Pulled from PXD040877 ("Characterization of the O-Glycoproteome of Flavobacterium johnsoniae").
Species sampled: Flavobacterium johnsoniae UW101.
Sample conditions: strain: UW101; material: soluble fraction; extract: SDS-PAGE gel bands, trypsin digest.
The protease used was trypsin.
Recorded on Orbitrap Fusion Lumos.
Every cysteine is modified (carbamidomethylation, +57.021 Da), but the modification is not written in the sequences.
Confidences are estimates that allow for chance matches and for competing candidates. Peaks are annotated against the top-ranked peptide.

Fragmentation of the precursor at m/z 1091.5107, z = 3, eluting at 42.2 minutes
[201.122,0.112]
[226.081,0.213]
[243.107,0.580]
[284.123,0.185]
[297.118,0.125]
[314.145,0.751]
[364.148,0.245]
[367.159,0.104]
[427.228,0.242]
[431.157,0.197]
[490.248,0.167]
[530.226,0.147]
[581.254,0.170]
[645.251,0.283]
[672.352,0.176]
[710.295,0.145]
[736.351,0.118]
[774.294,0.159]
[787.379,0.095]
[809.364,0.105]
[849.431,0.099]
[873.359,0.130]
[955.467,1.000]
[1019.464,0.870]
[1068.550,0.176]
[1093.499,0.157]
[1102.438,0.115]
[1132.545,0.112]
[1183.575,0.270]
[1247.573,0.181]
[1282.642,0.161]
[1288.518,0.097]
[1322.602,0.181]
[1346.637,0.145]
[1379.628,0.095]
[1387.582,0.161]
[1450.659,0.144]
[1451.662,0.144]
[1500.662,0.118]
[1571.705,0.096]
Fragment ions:
b2-NH3 226.08
b2 243.11
internal PAD 284.12
b3-NH3 297.12
b3 314.15
internal TFD 364.15
b4 427.23
internal PADM[Oxidation] 431.16
y4 490.25
internal PADM[Oxidation]V 530.23
internal PADM[Oxidation]VD 645.25
y6-CH4SO 672.35
y6 736.35
y7-CH4SO 787.38
b7 849.43
y9-CH4SO 955.47
y9 1019.46
y10-CH4SO 1068.55
b9 1093.50
y10 1132.55
y11-CH4SO 1183.58
y11 1247.57
y12-CH4SO 1282.64
b11 1322.60
y12 1346.64
b12 1379.63
b13 1450.66
b13 isotope 1451.66
Leading candidate: NQAIVWHDETQGATFDIVDIPADM[Oxidation]VDEVK [99%]
Modifications: oxidation on M24 | Chemical formula: C143H218N36O50S | Calculated mass: 3271.5343 Da | Error: -7.3 ppm | Bonds covered: 14 of 28 | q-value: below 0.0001 | Protein's organism: Flavobacterium johnsoniae | Neutral mass: 3271.510 Da